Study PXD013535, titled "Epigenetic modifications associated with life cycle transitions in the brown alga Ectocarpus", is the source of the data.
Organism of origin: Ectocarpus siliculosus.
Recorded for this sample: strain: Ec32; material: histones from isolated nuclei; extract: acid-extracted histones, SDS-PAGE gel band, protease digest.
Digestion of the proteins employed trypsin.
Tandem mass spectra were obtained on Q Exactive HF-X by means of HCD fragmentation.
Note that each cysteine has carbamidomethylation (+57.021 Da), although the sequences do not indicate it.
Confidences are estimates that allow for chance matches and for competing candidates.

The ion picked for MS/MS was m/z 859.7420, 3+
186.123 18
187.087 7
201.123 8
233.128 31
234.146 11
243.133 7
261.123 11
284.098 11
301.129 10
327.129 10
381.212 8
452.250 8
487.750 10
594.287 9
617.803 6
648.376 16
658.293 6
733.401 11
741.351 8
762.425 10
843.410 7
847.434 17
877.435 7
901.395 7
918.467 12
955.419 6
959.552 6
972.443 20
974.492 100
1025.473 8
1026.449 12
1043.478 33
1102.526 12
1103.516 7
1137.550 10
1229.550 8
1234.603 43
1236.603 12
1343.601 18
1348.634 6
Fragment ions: y2 (234.146); y3 (381.212); y4 (452.250); y6 (648.376); y7 (762.425); y8 (877.435); y9 (974.492); y9++ (487.750); y10 (1137.550); y11 (1234.603); y11++ (617.803); y12 (1348.634); b10 (972.443); b11 (1043.478); b12 (1229.550); b13 (1343.601); y20-NH3++ (1103.516); b10-NH3 (955.419); b11-H2O (1025.473); b11-NH3 (1026.449); int(PY-CO) (233.128); int(EL) (243.133); int(PY) (261.123); int(WN) (301.129); int(PDN) (327.129); int(PDNPVA) (594.287)
Hits:
- APGELGN(+0.98)FGQAWNPYPDNPVAFSK | 55%
- APGELGNFGQ(+0.98)AWNPYPDNPVAFSK | 35%
Protein match: Light harvesting complex protein (LHCP29, D7FPU8) | Taxon: Ectocarpus siliculosus | Measured neutral mass: 2576.204 Da